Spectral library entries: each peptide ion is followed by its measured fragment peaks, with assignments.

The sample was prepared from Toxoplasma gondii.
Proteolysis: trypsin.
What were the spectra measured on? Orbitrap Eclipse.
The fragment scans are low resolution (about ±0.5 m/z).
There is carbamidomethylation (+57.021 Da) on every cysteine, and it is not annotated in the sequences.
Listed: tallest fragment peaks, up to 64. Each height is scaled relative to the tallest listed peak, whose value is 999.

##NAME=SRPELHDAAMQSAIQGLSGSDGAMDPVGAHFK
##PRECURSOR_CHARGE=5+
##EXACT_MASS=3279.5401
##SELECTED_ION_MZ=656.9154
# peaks
136.08 | 93 / 378.45 | 163 "y7++" / 412.98 | 206 / 431.25 | 145 "y3" / 436.10 | 412 "y8++" / 442.29 | 86 / 453.91 | 224 "b8++" / 465.89 | 89 / 489.52 | 693 "b9++" / 555.06 | 336 "b10++"
556.01 | 140 / 559.38 | 200 "y5" / 560.46 | 109 / 563.53 | 186 / 564.73 | 122 / 565.53 | 258 / 605.54 | 101 / 612.40 | 87 / 618.95 | 517 "b11++" / 619.79 | 164
623.11 | 100 "y12++" / 627.02 | 200 / 632.22 | 125 / 635.54 | 91 / 637.58 | 120 / 638.77 | 90 / 639.50 | 189 / 645.39 | 119 / 646.80 | 223 / 647.68 | 187
648.66 | 166 / 651.08 | 89 / 653.54 | 776 / 654.47 | 335 / 662.53 | 414 "b12++" / 663.53 | 122 / 666.36 | 89 "y13++" / 675.44 | 90 / 689.15 | 999 / 689.94 | 215
698.13 | 585 "b13++" / 699.06 | 128 / 720.65 | 97 "b6" / 738.58 | 280 "y15++ or y7-NH3" / 739.45 | 131 / 754.65 | 141 "b14++" / 755.56 | 652 "y7" / 756.50 | 338 "y7 13C" / 795.04 | 100 "y16++" / 796.38 | 97
815.24 | 105 / 823.72 | 361 "y17++" / 847.14 | 281 "b16++" / 848.14 | 109 / 869.68 | 90 / 870.61 | 227 "y8" / 878.76 | 173 / 879.73 | 143 / 887.95 | 165 / 977.62 | 88 "b9"
1001.60 | 209 "y9" / 1002.59 | 169 "y9 13C" / 1063.67 | 91 / 1129.62 | 108 "y11"
How sure: confident

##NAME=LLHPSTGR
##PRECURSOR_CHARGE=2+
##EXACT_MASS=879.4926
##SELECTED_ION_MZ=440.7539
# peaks
84.03 | 50 / 86.11 | 171 / 95.07 | 45 / 110.08 | 557 "H immonium" / 112.09 | 77 / 116.05 | 53 / 129.12 | 51 / 130.09 | 56 / 155.01 | 36 / 157.08 | 50
158.11 | 116 "y1-NH3" / 159.04 | 51 / 175.15 | 355 "y1" / 175.98 | 89 / 197.09 | 53 / 199.19 | 87 "a2" / 235.23 | 54 / 251.13 | 66 / 259.18 | 64 "y5++" / 279.67 | 70
290.17 | 259 / 291.18 | 71 / 318.81 | 172 "y6-H2O++" / 320.36 | 45 / 327.75 | 268 "y6++" / 333.28 | 58 "y3" / 340.60 | 42 / 346.21 | 108 "b3-H2O" / 361.36 | 35 / 362.21 | 43
364.29 | 154 "b3" / 365.34 | 47 "b3 13C" / 410.54 | 41 / 419.26 | 44 / 420.16 | 61 "y4" / 421.38 | 37 / 431.62 | 216 "precursor-H2O++" / 432.34 | 240 / 433.29 | 64 / 444.28 | 73
457.24 | 41 / 460.29 | 39 / 461.34 | 96 "b4" / 473.13 | 41 / 499.26 | 72 "y5-H2O" / 500.29 | 74 "y5-NH3" / 517.31 | 999 "y5" / 518.33 | 249 "y5 13C" / 545.39 | 43 / 561.27 | 45
562.39 | 88 / 572.32 | 36 / 573.20 | 48 / 589.32 | 50 / 590.31 | 97 / 591.45 | 38 / 654.32 | 117 "y6" / 666.45 | 42 / 688.47 | 60 "b7-H2O" / 704.39 | 57
705.45 | 291 / 706.37 | 100 / 723.46 | 144 / 820.46 | 58
How sure: fairly confident

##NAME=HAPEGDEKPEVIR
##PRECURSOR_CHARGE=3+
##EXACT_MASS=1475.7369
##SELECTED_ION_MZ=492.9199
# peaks
110.04 | 306 "H immonium" / 120.04 | 92 / 129.05 | 521 / 130.10 | 90 / 136.10 | 80 / 175.14 | 253 "y1" / 181.14 | 239 "a2" / 193.17 | 79 / 199.13 | 64 / 203.14 | 78
209.09 | 437 "b2" / 210.06 | 59 / 227.11 | 92 / 240.15 | 148 / 263.17 | 323 / 264.14 | 62 / 307.24 | 200 "y5++" / 343.29 | 68 / 364.49 | 133 "b10+++" / 365.35 | 106
378.48 | 59 / 387.29 | 88 "y3" / 399.20 | 222 / 426.89 | 120 "y7-H2O++" / 428.27 | 62 / 435.50 | 136 / 444.39 | 67 / 448.44 | 79 / 454.73 | 69 / 469.14 | 72
474.38 | 68 / 475.34 | 167 / 476.36 | 77 / 483.42 | 69 / 484.53 | 65 / 486.84 | 77 / 516.41 | 88 "y4" / 521.99 | 148 "y9++" / 528.28 | 88 / 570.30 | 69
586.50 | 83 "y10++ or b11-H2O++" / 588.39 | 92 / 591.57 | 70 / 597.60 | 73 / 607.31 | 113 "b6" / 613.46 | 999 "y5" / 614.46 | 320 "y5 13C" / 615.50 | 69 / 626.11 | 70 / 635.08 | 552 "y11++"
635.91 | 62 / 652.34 | 106 / 656.37 | 71 / 670.64 | 146 "y12++" / 685.43 | 65 / 699.45 | 57 / 728.47 | 70 / 736.40 | 144 "b7" / 741.56 | 78 "y6" / 753.47 | 141
754.48 | 82 / 786.47 | 66 / 870.57 | 70 "y7" / 1042.64 | 84 "y9"
How sure: confident

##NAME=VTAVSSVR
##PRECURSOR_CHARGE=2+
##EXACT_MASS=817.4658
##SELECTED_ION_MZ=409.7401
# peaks
70.05 | 370 / 72.02 | 999 / 84.08 | 236 / 86.08 | 522 / 102.02 | 93 / 110.12 | 228 / 120.09 | 107 / 128.17 | 330 / 129.13 | 301 / 136.03 | 112
143.08 | 108 / 145.05 | 107 / 157.14 | 114 "y1-H2O" / 158.14 | 110 / 169.06 | 84 / 170.97 | 113 / 173.08 | 540 "a2" / 175.12 | 393 "y1" / 183.09 | 403 "b2-H2O" / 187.12 | 125
201.14 | 417 "b2" / 202.19 | 80 / 216.14 | 108 / 222.96 | 87 / 229.10 | 82 / 240.04 | 86 / 246.13 | 107 / 254.16 | 161 "b3-H2O" / 255.12 | 92 / 257.14 | 153 "y2-NH3"
275.17 | 112 / 286.41 | 95 / 288.17 | 154 / 298.24 | 83 / 326.21 | 84 / 341.54 | 99 / 343.18 | 199 / 359.24 | 81 / 361.26 | 95 "y3" / 383.36 | 82
386.00 | 116 / 430.28 | 114 "y4-H2O or a5" / 432.20 | 83 / 435.80 | 194 / 448.28 | 512 "y4" / 449.24 | 146 "y4 13C" / 455.50 | 81 / 465.20 | 86 / 471.28 | 97 / 504.65 | 103
507.34 | 83 / 532.13 | 125 / 547.41 | 480 "y5" / 548.41 | 140 "y5 13C" / 561.37 | 155 / 576.47 | 126 / 588.22 | 82 / 590.42 | 144 / 601.48 | 88 / 618.43 | 970 "y6"
619.36 | 295 "y6 13C" / 719.40 | 504 "y7" / 720.51 | 305 "y7 13C" / 729.42 | 120
How sure: confident

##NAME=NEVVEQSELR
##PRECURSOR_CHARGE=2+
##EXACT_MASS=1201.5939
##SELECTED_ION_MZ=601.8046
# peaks
86.00 | 127 "L/I immonium" / 87.11 | 49 / 88.08 | 60 / 102.04 | 105 / 110.04 | 111 / 129.03 | 69 / 147.09 | 51 / 171.05 | 75 / 175.13 | 146 "y1" / 181.16 | 86
185.19 | 181 / 199.08 | 142 / 201.01 | 50 / 209.16 | 65 / 213.17 | 113 / 216.12 | 368 "a2" / 217.09 | 67 / 226.14 | 218 "b2-H2O" / 227.12 | 56 / 244.12 | 841 "b2"
245.13 | 128 / 288.18 | 134 "y2" / 308.24 | 54 / 326.09 | 213 "b3-NH3" / 327.00 | 50 / 343.21 | 534 "b3" / 344.15 | 62 / 369.20 | 67 / 396.97 | 53 / 444.28 | 82
453.86 | 56 / 503.42 | 61 / 504.37 | 144 "y4" / 577.41 | 51 / 583.65 | 51 / 592.64 | 54 / 596.02 | 52 / 615.24 | 59 / 630.40 | 92 / 631.33 | 65
632.40 | 286 "y5" / 633.34 | 65 "y5 13C" / 670.01 | 64 / 717.53 | 70 / 731.05 | 64 / 743.48 | 53 "y6-H2O" / 744.45 | 57 "y6-NH3" / 759.39 | 164 / 760.43 | 75 / 761.45 | 659 "y6"
762.41 | 234 "y6 13C" / 858.47 | 56 / 859.46 | 56 / 860.54 | 999 "y7" / 861.56 | 403 "y7 13C" / 957.72 | 57 / 958.45 | 60 / 959.60 | 659 "y8" / 960.59 | 248 "y8 13C" / 990.56 | 62
993.70 | 113 / 994.61 | 57 / 1098.66 | 157 / 1099.56 | 49
How sure: confident

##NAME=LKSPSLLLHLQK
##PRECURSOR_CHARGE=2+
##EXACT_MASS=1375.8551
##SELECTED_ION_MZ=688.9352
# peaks
110.18 | 171 "H immonium" / 129.12 | 999 "y1-H2O" / 130.11 | 191 / 136.09 | 227 / 147.23 | 190 "y1" / 182.16 | 147 / 183.09 | 227 / 200.17 | 234 / 201.15 | 194 / 228.20 | 177
230.08 | 316 / 231.05 | 152 / 242.21 | 381 "b2" / 244.12 | 164 / 275.22 | 146 "y2" / 284.23 | 142 / 300.16 | 177 / 307.20 | 165 / 311.20 | 229 "b3-H2O" / 329.25 | 322 "b3"
388.21 | 234 "y3" / 412.38 | 522 / 413.28 | 299 / 525.29 | 388 "y4" / 564.40 | 223 / 568.74 | 265 / 613.27 | 158 / 632.17 | 161 / 632.97 | 222 / 638.49 | 216 "y5"
643.07 | 184 / 656.59 | 163 / 657.96 | 348 / 661.43 | 220 / 664.37 | 169 / 672.32 | 226 / 675.36 | 249 / 680.22 | 292 "precursor-H2O++" / 681.12 | 267 / 682.30 | 332
683.50 | 302 / 684.57 | 207 / 686.81 | 279 / 695.45 | 200 / 706.12 | 170 / 722.45 | 231 "b7-NH3" / 723.26 | 178 / 727.67 | 147 / 748.60 | 165 / 751.54 | 171 "y6"
753.78 | 209 / 754.72 | 442 / 755.45 | 177 / 760.82 | 340 / 782.47 | 165 / 792.64 | 213 / 989.63 | 235 "b9" / 1048.77 | 388 "y9" / 1049.77 | 346 / 1064.63 | 170
1066.64 | 304 / 1067.53 | 183 / 1135.81 | 416 "y10" / 1136.86 | 288 "y10 13C"
How sure: confident